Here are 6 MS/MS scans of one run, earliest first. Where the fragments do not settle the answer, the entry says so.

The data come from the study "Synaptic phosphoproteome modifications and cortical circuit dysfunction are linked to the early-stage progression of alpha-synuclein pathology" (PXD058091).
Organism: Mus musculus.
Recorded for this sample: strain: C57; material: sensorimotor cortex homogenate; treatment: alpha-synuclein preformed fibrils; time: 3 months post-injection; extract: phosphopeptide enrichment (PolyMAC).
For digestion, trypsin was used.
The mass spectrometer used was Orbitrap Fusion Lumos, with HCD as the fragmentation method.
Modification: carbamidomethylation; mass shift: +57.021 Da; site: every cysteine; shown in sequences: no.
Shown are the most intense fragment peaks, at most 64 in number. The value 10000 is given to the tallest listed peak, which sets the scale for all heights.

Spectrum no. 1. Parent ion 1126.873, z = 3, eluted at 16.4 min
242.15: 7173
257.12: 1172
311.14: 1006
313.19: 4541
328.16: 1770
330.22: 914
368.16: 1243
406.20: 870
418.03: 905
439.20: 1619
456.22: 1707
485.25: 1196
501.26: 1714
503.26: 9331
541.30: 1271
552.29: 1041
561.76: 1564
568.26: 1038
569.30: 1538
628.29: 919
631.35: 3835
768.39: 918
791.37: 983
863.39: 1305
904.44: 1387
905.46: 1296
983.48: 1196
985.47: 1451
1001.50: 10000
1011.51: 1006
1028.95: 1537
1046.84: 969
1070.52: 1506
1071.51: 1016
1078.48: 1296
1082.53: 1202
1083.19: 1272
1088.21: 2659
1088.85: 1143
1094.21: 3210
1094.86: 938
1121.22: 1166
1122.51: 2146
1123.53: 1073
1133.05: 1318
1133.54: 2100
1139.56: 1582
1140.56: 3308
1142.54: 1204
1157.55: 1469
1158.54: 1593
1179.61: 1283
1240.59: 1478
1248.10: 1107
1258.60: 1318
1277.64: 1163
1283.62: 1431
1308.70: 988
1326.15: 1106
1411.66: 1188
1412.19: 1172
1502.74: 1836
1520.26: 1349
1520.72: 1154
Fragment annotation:
1001.50  y10
503.26  y5
242.15  b2
313.19  b3
631.35  y6
328.16  internal-QAQ
501.26  y10++
456.22  internal-QAQQ
569.30  b5
1070.52  y11-H3PO4
1157.55  y12-H3PO4
904.44  y9
1258.60  y13-H3PO4
541.30  a5
983.48  y10-H2O
485.25  y5-H2O
257.12  internal-QQ
1088.85  y31+++
552.29  b5-NH3
1011.51  b19++
768.39  b7
406.20  y4
Sequence: IQAQQQATKPSKEVSGPNETSS[+79.9663]PGSEKPSGSR via the M+1 peak
ID confidence: 90%
Backbone bonds with an ion: 11 of 31

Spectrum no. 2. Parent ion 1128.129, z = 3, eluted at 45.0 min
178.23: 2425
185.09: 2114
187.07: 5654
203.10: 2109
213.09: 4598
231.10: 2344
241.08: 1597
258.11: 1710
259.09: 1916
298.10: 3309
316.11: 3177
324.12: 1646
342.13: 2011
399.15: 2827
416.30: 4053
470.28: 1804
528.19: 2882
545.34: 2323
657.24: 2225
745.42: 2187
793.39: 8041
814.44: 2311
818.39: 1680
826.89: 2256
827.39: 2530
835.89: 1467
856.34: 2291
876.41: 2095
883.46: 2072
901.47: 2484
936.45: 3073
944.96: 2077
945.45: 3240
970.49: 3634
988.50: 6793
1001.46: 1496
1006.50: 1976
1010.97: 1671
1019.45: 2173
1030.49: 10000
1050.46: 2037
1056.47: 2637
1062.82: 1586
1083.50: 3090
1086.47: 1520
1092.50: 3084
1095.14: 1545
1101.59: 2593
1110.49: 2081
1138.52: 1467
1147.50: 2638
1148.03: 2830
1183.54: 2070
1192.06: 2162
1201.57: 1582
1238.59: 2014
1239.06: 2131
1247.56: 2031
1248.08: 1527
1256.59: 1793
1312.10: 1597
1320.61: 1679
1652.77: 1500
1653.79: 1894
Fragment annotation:
988.50  y9-H3PO4
213.09  b2-H2O
416.30  y3
298.10  internal-EGE-H2O
316.11  internal-EGE
528.19  b5-H2O
399.15  b4-H2O
1101.59  y10-H3PO4
901.47  y8-H3PO4
231.10  b2
545.34  y4
814.44  y7-H3PO4
856.34  b8-H2O
657.24  b6-H2O
745.42  y6
203.10  a2
342.13  b3-H2O
1086.47  y9
Sequence: ETEGEEQAQY[+79.9663]MHVGSCQHLSSS[+79.9663]AEELRK via the M+2 peak
ID confidence: 65%
Also possible: ETEGEEQAQYMHVGS[+79.9663]CQHLSSS[+79.9663]AEELRK via the M+2 peak (15%); something else (20%)
These differ only in where the modification sits.

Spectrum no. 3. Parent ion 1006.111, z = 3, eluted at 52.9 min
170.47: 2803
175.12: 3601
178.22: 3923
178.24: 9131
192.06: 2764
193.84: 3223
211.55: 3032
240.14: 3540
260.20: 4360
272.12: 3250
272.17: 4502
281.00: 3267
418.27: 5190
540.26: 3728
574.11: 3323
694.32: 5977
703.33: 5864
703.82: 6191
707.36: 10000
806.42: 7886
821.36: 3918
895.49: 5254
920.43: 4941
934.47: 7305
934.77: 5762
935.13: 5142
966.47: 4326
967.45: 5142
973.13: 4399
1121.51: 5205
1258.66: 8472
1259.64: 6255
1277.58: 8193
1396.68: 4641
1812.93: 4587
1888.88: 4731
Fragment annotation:
707.36  y7
1258.66  y12
1277.58  b11-H3PO4
806.42  y8
934.47  y9
703.33  b12-H3PO4++
418.27  y4
973.13  p-H3PO4+++
260.20  y2
966.47  y17++
Sequence: GQDS[+79.9663]PSREFYKQSS[+79.9663]PNLQVSSDGTLK via the M+1 peak
ID confidence: 65%
Also possible: GQDSPS[+79.9663]REFYKQSS[+79.9663]PNLQVSSDGTLK via the M+1 peak (10%); GQDS[+79.9663]PSREFYKQS[+79.9663]SPNLQVSSDGTLK via the M+1 peak (10%); something else (15%)
These differ only in where the modification sits.

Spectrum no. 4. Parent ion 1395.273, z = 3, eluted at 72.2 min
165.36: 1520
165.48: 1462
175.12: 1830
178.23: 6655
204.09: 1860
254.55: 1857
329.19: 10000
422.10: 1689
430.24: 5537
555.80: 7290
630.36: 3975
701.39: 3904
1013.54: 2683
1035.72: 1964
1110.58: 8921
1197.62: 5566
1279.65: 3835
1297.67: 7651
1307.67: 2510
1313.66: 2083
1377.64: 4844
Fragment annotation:
329.19  y3
1110.58  y11
555.80  y11++
1197.62  y12
430.24  y4
630.36  y6
1013.54  y10
175.12  y1
Sequence: EGWGQDRLGSEEEVDEDLTVDESS[+79.9663]QDSPPSQASLTPGR via the M+1 peak
ID confidence: 20%
Also possible: EGWGQDRLGS[+79.9663]EEEVDEDLTVDESSQDSPPSQASLTPGR via the M+1 peak (15%); EGWGQDRLGSEEEVDEDLTVDES[+79.9663]SQDSPPSQASLTPGR via the M+1 peak (15%); EGWGQDRLGSEEEVDEDLT[+79.9663]VDESSQDSPPSQASLTPGR via the M+1 peak (10%); something else (40%)
These differ only in where the modification sits.

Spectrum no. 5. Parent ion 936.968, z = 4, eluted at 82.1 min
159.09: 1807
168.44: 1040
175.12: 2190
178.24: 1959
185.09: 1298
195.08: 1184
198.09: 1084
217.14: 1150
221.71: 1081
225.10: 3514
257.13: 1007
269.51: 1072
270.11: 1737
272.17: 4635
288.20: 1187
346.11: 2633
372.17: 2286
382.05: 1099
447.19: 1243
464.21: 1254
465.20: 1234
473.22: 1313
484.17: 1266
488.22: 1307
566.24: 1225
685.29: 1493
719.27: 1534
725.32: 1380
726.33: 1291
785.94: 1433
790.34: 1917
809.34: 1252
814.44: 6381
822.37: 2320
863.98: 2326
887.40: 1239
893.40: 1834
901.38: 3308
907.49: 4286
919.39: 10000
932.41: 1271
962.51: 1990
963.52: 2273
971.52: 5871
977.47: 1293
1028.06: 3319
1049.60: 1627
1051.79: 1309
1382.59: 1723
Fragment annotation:
814.44  y16++
971.52  y19++
272.17  y2
907.49  y18++
225.10  b2
1028.06  y20++
863.98  y17++
175.12  y1
962.51  y19-H2O++
893.40  b16-NH3++
785.94  y15++
Sequence: SHPSLSTTNQQMS[+79.9663]PIIQSVGSTSSSPALLGIREPR via the M+1 peak
ID confidence: 30%
Also possible: SHPS[+79.9663]LSTTNQQMSPIIQSVGSTSSSPALLGIREPR via the M+1 peak (20%); SHPSLS[+79.9663]TTNQQMSPIIQSVGSTSSSPALLGIREPR via the M+1 peak (15%); SHPSLST[+79.9663]TNQQMSPIIQSVGSTSSSPALLGIREPR via the M+1 peak (5%); something else (30%)
These differ only in where the modification sits.

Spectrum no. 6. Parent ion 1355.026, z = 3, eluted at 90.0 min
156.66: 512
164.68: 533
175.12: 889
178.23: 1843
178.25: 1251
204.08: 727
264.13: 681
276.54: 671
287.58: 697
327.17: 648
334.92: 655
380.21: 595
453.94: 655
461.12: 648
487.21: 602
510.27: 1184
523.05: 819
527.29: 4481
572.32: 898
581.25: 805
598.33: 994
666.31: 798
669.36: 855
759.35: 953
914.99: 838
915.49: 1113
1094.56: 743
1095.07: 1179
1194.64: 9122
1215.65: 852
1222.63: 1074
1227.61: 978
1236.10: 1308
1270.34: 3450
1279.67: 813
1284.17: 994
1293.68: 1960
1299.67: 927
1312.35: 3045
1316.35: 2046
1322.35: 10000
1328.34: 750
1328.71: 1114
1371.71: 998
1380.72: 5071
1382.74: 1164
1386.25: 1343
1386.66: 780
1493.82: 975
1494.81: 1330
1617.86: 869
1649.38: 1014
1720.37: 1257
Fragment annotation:
1194.64  y12
1380.72  y13
527.29  y5
1494.81  y14 isotope
510.27  y5-NH3
915.49  y17++ isotope
598.33  y6
1493.82  y14
175.12  y1
669.36  y7
914.99  y17++
Sequence: SS[+79.9663]PPRPQPPPPLLGTVSSPSSSPTHLWPSEVIAAPPSAR via the M+1 peak
ID confidence: 20%
Also possible: S[+79.9663]SPPRPQPPPPLLGTVSSPSSSPTHLWPSEVIAAPPSAR via the M+1 peak (20%); SSPPRPQPPPPLLGTVSSPSSS[+79.9663]PTHLWPSEVIAAPPSAR via the M+1 peak (5%); SSPPRPQPPPPLLGTVSS[+79.9663]PSSSPTHLWPSEVIAAPPSAR via the M+1 peak (5%); something else (50%)
These differ only in where the modification sits.